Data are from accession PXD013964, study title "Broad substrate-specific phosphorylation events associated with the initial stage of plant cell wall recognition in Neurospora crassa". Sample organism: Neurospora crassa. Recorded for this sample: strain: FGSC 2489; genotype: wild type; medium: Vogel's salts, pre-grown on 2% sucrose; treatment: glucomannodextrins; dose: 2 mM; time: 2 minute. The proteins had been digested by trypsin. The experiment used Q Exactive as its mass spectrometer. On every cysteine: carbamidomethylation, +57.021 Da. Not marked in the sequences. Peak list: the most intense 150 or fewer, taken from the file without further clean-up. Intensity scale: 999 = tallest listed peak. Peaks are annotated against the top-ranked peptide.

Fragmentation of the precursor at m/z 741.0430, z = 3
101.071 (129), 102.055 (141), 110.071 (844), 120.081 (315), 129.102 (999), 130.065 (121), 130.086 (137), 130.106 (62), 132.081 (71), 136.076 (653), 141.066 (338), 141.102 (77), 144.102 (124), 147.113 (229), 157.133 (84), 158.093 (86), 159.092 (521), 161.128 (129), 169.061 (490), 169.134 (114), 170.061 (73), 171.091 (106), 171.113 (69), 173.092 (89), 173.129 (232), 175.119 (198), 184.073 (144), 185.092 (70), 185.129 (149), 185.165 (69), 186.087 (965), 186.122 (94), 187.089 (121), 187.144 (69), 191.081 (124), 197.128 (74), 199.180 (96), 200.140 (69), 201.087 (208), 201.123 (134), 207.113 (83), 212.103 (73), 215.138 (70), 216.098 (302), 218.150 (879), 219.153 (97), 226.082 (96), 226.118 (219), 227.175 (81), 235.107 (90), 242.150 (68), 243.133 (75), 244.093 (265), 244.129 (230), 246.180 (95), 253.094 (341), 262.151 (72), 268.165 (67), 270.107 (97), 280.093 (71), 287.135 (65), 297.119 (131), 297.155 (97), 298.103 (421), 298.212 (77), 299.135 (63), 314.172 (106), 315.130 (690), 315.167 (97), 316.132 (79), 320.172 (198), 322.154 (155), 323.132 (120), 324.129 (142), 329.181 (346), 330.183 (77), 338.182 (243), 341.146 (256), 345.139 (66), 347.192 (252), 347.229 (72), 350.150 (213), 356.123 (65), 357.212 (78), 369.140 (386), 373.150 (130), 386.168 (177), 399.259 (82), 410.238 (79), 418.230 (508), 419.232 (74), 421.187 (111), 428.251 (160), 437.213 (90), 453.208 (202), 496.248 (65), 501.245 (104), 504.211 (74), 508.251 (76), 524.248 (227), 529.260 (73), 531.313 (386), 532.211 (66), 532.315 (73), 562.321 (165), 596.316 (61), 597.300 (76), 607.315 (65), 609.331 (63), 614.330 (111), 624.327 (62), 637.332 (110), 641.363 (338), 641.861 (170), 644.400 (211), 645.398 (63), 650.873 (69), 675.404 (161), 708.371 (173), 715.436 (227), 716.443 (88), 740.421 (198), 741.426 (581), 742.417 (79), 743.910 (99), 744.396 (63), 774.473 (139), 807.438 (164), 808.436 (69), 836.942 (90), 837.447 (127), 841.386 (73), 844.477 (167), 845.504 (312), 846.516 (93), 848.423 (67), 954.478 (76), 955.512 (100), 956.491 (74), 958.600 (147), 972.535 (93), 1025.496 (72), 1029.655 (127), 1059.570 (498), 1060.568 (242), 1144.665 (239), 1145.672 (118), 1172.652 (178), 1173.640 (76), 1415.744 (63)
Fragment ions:
101.071 imm. Q
102.055 imm. E
129.102 y1-H2O
130.086 y1-NH3
130.106 y1-H2O iso1
136.076 imm. Y
147.113 y1
158.093 a2
159.092 imm. W
169.061 b2-NH3
186.087 b2
186.122 y2-H2O
187.089 b2 iso1
287.135 a3
297.119 b3-H2O
298.103 b3-NH3
298.212 int ALL
314.172 int EAL
315.130 b3
315.167 int ADK
316.132 b3 iso1
329.181 y3-H2O
330.183 y3-H2O iso1
345.139 int SQE
347.192 y3
357.212 int DKI
369.140 b4-NH3
373.150 int WAD
386.168 b4
418.230 y4
419.232 y4 iso1
421.187 int AYW
428.251 int ADKI
501.245 int WADK
531.313 y5
532.315 y5 iso1
644.400 y6
645.398 y6 iso1
650.873 y12++
715.436 y7
716.443 y7 iso1
743.910 y14++
836.942 y15++
837.447 y15++ iso1
844.477 y8
955.512 y9-NH3
972.535 y9
1059.570 y10
1060.568 y10 iso1
1172.652 y11
Best candidate: ANEAYWADKISQEALLAE[Methyl]GK
Confidence: 40%
Alternative assignments: none
Neutral mass: 2220.107 Da